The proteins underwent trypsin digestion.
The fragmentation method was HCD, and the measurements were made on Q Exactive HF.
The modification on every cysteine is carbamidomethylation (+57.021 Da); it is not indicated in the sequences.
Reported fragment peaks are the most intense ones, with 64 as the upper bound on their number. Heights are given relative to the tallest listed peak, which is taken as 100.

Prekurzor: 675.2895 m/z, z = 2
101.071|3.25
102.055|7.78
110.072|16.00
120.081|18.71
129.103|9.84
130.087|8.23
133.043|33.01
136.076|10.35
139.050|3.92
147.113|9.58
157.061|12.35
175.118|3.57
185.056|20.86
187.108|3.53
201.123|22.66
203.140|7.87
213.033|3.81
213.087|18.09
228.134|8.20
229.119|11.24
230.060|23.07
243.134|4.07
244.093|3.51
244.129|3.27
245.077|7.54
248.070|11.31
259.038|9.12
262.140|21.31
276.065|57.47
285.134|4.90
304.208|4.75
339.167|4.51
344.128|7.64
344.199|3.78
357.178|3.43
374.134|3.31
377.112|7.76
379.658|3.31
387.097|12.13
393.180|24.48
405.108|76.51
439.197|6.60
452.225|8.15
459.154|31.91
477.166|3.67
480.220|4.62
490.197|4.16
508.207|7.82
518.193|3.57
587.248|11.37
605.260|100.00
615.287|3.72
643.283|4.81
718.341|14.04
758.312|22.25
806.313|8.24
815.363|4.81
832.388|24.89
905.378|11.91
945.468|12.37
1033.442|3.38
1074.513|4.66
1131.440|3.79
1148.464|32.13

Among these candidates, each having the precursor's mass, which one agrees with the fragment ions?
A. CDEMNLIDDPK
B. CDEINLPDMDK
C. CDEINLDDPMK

B

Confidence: 0.99
Fragment assignments: 147.113 [y1] | 262.140 [y2] | 393.180 [y3] | 508.207 [y4] | 605.260 [y5] | 718.341 [y6] | 832.388 [y7] | 945.468 [y8] | 1074.513 [y9] | 276.065 [b2] | 405.108 [b3] | 518.193 [b4] | 129.103 [y1-H2O] | 130.087 [y1-NH3] | 244.129 [y2-H2O] | 490.197 [y4-H2O] | 587.248 [y5-H2O] | 815.363 [y7-NH3] | 387.097 [b3-H2O] | 133.043 [a1] | 248.070 [a2] | 377.112 [a3] | 213.087 [PD internal] | 228.134 [IN internal] | 243.134 [EI internal] | 245.077 [DE internal] | 339.167 [EIN-H2O internal] | 344.128 [PDM internal] | 357.178 [EIN internal] | 459.154 [PDMD internal] | 102.055 [immonium E]